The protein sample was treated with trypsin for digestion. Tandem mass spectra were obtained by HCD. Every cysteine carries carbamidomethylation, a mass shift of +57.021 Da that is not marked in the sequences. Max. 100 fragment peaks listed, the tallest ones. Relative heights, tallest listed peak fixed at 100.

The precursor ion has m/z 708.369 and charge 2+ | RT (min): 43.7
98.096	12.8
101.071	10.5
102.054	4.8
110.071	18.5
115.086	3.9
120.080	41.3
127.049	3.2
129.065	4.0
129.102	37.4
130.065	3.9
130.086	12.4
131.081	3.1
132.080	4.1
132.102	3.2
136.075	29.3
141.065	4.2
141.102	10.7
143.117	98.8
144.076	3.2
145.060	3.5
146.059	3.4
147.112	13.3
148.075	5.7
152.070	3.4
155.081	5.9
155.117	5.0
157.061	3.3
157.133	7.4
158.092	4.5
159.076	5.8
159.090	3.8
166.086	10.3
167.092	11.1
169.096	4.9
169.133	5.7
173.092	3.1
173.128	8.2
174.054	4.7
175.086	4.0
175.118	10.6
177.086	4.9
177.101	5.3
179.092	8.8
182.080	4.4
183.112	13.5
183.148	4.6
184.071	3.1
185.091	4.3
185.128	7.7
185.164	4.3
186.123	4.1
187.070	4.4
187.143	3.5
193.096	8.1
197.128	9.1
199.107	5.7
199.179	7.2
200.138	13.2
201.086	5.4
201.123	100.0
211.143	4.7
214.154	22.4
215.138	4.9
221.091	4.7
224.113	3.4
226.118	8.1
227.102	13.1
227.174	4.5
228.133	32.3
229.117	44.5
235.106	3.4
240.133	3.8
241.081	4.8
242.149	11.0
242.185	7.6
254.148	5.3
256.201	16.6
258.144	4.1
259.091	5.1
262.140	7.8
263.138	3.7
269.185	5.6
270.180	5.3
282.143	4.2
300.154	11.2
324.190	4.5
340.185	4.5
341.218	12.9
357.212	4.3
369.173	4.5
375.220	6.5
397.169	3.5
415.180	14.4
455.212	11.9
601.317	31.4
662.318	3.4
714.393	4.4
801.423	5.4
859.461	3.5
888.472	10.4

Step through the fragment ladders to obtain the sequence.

The precursor appears at m/z 708.369 with charge 2+; its neutral mass is 1414.723 Da.

y series, C-terminal residue first, counted from water plus a proton (19.018):
y1 147.112: +128.094 = K
y2 262.140: +115.028 = D
y3 375.220: +113.080 = L/I
y5 601.317: +226.097 = a gap that may be E + P (this step gives no order)
y6 714.393: +113.076 = L/I
y7 801.423: +87.030 = S
y8 888.472: +87.049 = S
Mass difference, last y ion to MH+: 527.26 = a gap, not read here

Start at 1.007 (a proton) and follow the b series from the N-terminus:
b2 229.117: +228.110 = a gap that may be D + L/I, or E + V, or M + P (this step gives no order)
b3 300.154: +71.037 = A
b4 415.180: +115.026 = D

b 415.180 plus y 888.472 differs from the neutral mass plus two protons by 113.09 = L/I

These singly charged ions give only part of the sequence: (228.110 Da)ADLSSL(226.097 Da)LDK. L = Leu or Ile.

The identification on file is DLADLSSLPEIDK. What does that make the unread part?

228.110 = DL (calculated 228.111)
226.097 = PE (calculated 226.095)
Peptide mass: 1414.719 Da (calculated).

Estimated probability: 0.99
Fragment ions:
* 201.123 = a2
* 229.117 = b2
* 129.102 = y1-H2O
* 601.317 = y5
* 415.180 = b4
* 147.112 = y1
* 130.086 = y1-NH3
* 455.212 = PEID internal
* 300.154 = b3
* 888.472 = y8
* 262.140 = y2
* 375.220 = y3
* 801.423 = y7
* 102.054 = imm. E
* 340.185 = LPE internal
* 714.393 = y6
* 357.212 = y3-H2O
* 282.143 = b3-H2O
* 397.169 = b4-H2O